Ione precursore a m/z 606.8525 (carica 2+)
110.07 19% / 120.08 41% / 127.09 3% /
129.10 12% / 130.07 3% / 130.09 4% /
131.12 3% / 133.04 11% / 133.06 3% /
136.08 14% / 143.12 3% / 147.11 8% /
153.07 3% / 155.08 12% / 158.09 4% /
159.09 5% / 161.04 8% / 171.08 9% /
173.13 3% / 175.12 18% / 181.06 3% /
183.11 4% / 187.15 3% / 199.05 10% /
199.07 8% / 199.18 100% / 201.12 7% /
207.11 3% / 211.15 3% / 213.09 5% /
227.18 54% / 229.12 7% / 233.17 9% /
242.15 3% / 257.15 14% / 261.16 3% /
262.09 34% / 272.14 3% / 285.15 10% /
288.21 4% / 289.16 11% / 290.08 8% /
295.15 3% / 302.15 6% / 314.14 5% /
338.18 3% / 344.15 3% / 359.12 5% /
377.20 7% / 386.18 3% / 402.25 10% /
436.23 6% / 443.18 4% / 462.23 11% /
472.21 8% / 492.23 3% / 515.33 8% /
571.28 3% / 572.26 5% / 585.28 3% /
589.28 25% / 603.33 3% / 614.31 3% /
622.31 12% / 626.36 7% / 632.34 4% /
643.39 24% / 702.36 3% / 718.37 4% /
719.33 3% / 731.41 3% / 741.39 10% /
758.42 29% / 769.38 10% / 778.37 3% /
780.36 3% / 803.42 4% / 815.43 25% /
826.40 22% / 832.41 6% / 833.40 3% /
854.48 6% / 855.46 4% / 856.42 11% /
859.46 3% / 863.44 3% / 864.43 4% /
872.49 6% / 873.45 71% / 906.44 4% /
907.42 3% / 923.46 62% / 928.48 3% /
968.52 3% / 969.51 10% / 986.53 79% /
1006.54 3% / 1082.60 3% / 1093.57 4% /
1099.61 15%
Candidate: LLIDDQLLRN [0.99]
Molecular formula: C53H93N15O17; Calculated monoisotopic mass: 1211.6874 Da; Error: +2.5 ppm; Backbone bonds with an ion: 9 of 9; Protein match: Laminin subunit alpha-3 (LAMA3, Q16787); Residues: 2862-2871; Precursor neutral mass: 1211.690 Da; Order taken from the database: none
Fragment ions: 133.06 y1 | 199.18 a2 | 201.12 ID-CO internal | 227.18 b2 | 229.12 ID internal | 242.15 QL internal | 272.14 y2-NH3 | 289.16 y2 | 344.15 IDD internal | 359.12 DDQ internal | 402.25 y3 | 472.21 IDDQ internal | 515.33 y4 | 626.36 y5-NH3 | 643.39 y5 | 741.39 y6-NH3 | 758.42 y6 | 856.42 y7-NH3 | 873.45 y7 | 968.52 y8-H2O | 969.51 y8-NH3 | 986.53 y8 | 1082.60 y9-NH3 | 1099.61 y9

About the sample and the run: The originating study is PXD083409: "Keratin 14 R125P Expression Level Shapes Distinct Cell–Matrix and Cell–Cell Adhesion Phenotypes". The material is from Homo sapiens. The sample: material: integrin adhesion complexes from keratinocytes; time: 72 h culture; extract: DTBP-crosslinked integrin adhesion complex isolation, in-gel trypsin digestion. Proteolysis was carried out with trypsin. Analysis was carried out on Q Exactive HF.